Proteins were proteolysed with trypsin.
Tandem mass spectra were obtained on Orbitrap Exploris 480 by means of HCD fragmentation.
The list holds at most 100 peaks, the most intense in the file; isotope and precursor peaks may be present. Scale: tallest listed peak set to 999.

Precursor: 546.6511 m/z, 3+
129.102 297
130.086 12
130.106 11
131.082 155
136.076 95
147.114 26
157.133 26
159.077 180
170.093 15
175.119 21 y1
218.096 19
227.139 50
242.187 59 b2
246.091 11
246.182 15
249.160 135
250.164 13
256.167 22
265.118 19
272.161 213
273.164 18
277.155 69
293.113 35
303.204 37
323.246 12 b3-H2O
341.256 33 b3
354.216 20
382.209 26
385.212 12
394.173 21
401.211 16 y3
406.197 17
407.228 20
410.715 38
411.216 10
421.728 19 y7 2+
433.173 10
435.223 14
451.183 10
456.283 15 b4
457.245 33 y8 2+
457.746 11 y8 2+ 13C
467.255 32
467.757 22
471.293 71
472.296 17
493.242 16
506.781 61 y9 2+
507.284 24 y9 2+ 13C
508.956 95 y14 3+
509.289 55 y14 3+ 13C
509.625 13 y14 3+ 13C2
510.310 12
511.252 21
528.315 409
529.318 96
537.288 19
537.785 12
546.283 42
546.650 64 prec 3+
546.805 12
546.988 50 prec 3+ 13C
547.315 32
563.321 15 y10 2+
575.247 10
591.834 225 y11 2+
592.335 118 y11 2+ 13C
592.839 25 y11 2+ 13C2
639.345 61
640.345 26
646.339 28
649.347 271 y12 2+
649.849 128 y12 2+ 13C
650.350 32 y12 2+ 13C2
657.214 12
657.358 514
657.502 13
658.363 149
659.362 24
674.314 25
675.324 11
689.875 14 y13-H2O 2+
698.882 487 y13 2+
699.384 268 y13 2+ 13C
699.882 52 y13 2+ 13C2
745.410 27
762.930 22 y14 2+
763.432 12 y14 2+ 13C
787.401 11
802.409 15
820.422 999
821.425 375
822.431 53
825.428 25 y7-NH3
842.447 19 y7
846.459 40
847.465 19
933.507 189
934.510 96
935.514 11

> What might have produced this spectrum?
LKVDGIVAPSTRPER (99%)
Likely interfering peptide: SAIYEGPAGVK, charge 2, m/z 546.30; its peaks: 147.11 -> y1, 159.08 -> b2, 246.18 -> y2, 272.16 -> b3, 303.20 -> y3, 435.22 -> b4, 471.29 -> y5, 528.32 -> y6, 657.36 -> y7, 820.42 -> y8, 933.51 -> y9